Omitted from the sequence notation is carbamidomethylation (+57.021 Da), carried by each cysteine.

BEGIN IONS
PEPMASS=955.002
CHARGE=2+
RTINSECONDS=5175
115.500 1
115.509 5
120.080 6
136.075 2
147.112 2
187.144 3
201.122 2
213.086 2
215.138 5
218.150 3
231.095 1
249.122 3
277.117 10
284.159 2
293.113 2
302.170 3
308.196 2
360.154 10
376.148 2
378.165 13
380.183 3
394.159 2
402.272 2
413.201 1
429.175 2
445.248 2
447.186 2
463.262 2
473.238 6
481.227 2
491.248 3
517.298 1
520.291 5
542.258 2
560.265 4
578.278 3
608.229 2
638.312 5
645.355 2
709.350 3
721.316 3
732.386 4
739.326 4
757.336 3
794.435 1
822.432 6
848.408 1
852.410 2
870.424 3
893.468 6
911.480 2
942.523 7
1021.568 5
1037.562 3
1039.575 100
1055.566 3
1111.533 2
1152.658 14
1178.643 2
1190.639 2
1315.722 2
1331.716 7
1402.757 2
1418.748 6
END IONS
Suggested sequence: unidentified
Neutral mass: 1907.989 Da

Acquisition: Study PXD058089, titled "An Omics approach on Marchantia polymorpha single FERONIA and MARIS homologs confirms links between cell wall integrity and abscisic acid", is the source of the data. The material is from Marchantia polymorpha. Conditions of this sample: run type: fraction series; material: thallus with rhizoids; pooled conditions: Tak-1, Tak-2, Mpfer-1, Mpmri-1; extract: strong cation exchange fractionation; fraction: SCX fraction 6. The protease here was trypsin. Precursors were fragmented using HCD; instrument: Q Exactive Plus.